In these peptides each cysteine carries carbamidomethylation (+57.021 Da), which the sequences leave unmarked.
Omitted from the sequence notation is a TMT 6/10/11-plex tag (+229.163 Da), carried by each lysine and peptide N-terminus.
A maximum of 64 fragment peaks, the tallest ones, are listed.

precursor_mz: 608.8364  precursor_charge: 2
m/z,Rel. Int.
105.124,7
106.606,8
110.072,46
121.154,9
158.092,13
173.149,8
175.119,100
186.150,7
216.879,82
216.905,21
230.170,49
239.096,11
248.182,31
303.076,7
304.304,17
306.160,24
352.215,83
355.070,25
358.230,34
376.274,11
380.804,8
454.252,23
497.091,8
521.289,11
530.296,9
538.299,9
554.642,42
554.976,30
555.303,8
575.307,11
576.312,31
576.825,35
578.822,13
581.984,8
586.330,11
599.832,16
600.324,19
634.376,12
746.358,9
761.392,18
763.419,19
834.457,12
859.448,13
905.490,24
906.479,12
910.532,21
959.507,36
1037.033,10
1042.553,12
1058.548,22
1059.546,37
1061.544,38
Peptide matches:
1. QLYEAAHR (confidence 0.99)
Modifications: only the fixed ones | Elemental formula: C51[13C]4H86N15[15N]O15 | Error: +1.6 ppm | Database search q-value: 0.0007 | Neutral mass: 1215.658 Da | Order not shown by the fragments: none
Fragment ions:
175.119 y1
454.252 y4
746.358 y6
859.448 y7
358.230 b1
634.376 b3
763.419 b4
834.457 b5
905.490 b6
1042.553 b7
158.092 y1-17
599.832 prec-18(2+)
600.324 prec-17(2+)
110.072 imm H
230.170 cleaved tag

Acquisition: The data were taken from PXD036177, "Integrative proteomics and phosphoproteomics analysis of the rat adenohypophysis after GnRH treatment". Species of origin: Rattus norvegicus. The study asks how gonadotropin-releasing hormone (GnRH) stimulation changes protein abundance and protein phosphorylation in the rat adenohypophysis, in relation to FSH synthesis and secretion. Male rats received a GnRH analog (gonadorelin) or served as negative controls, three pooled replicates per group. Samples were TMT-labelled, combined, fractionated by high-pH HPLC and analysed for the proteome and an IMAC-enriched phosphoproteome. The proteins had been digested by trypsin. The mass spectrometer used was Q Exactive HF, with HCD as the fragmentation method.